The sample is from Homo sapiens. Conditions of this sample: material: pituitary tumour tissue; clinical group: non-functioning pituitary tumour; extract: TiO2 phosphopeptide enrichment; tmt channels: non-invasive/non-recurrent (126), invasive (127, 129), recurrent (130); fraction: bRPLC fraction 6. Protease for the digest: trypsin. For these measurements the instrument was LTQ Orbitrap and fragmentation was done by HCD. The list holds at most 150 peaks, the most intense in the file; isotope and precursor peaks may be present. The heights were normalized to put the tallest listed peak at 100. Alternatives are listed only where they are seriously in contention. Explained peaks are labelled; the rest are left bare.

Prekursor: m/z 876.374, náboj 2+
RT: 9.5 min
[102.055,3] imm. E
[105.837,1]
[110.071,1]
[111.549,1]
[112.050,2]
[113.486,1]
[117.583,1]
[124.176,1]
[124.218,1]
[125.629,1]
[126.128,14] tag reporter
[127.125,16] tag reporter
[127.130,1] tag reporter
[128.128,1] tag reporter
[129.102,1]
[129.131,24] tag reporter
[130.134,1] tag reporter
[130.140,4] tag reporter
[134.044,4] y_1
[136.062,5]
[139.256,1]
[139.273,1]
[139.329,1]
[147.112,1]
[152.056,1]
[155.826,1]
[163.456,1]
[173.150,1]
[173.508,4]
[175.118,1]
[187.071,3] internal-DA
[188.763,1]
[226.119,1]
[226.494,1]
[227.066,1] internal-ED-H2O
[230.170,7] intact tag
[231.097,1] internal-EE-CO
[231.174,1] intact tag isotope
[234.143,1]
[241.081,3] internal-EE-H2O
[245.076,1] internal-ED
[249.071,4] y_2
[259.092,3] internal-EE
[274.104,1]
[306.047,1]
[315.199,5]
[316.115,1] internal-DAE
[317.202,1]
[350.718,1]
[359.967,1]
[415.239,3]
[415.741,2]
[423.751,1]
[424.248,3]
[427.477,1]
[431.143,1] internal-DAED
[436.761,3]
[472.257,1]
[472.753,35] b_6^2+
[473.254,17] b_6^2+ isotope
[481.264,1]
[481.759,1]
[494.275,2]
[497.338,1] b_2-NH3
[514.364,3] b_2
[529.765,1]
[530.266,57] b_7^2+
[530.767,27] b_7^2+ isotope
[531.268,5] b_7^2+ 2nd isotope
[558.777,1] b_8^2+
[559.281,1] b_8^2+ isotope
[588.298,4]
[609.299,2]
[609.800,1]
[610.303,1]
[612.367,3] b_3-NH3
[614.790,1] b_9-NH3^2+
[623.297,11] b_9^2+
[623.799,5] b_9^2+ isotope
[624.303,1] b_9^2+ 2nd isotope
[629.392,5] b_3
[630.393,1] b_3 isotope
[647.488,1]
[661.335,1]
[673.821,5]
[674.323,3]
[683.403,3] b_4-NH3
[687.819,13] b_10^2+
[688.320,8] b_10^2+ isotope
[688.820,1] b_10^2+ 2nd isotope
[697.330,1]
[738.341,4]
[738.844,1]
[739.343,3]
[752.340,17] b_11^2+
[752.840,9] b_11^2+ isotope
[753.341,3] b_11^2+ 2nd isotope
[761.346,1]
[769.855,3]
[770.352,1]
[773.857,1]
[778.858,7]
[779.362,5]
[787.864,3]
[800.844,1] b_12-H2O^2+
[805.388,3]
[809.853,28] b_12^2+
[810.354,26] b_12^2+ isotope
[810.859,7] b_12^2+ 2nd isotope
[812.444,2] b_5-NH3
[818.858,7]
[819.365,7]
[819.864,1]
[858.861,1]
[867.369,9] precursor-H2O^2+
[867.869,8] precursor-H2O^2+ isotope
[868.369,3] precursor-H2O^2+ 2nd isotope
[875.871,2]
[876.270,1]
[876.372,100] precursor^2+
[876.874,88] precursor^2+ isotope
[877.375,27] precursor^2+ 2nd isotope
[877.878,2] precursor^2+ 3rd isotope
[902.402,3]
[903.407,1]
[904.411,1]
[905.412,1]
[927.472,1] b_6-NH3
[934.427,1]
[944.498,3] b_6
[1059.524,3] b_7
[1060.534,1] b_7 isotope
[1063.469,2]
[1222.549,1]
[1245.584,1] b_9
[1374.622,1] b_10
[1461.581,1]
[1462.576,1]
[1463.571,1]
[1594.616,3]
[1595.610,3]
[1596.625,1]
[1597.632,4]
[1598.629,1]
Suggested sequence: [+229.1629]-KRDAEDDGEEEDD
Probability: 95%
Molecular formula: C65[13C]4H107N18[15N]O34
Theoretical neutral mass: 1750.7332 Da
Bond coverage: 9 of 12
From protein: Acidic leucine-rich nuclear phosphoprotein 32 family member E (ANP32E, Q9BTT0)
Organism: Homo sapiens
Neutral mass: 1750.733 Da